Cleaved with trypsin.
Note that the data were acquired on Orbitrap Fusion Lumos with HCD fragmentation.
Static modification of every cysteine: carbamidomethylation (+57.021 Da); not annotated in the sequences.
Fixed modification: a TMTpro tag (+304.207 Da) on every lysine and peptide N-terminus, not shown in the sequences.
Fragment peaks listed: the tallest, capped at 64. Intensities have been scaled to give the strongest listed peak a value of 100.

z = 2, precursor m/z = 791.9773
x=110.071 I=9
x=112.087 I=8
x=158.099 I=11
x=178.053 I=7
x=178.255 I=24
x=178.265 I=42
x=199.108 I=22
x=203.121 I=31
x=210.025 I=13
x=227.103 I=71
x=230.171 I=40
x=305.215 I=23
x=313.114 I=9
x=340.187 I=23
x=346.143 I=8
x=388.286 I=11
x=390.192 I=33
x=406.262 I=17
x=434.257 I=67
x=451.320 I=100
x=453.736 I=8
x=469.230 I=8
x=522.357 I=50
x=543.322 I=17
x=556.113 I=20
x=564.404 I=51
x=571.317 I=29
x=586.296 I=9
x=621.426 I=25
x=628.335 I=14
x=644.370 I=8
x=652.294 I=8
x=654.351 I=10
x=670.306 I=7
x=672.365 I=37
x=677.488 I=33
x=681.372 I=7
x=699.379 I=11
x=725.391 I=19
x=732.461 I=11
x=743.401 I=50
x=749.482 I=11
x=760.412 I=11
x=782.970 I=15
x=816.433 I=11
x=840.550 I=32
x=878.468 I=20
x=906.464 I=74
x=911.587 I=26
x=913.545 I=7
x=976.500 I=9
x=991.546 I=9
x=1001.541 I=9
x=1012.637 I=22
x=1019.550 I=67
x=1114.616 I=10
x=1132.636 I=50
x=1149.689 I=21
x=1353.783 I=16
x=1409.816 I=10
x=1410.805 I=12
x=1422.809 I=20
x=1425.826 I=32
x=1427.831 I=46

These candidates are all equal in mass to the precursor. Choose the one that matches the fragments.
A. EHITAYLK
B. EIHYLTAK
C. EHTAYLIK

Answer: C

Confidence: very high
Ions assigned: 451.320 is y1, 906.464 is b5, 434.257 is b1, 1019.550 is b6, 564.404 is y2, 1132.636 is b7, 743.401 is b4, 672.365 is b3, 677.488 is y3, 840.550 is y4, 571.317 is b2, 911.587 is y5, 305.215 is whole tag, 1012.637 is y6, 1149.689 is y7, 878.468 is a5, 725.391 is b4-H2O, 406.262 is a1, 543.322 is a2, 782.970 is precursor-H2O(2+), 654.351 is b3-H2O, 1114.616 is b7-H2O, 110.071 is imm. H, 1001.541 is b6-H2O, 453.736 is b5(2+), 644.370 is a3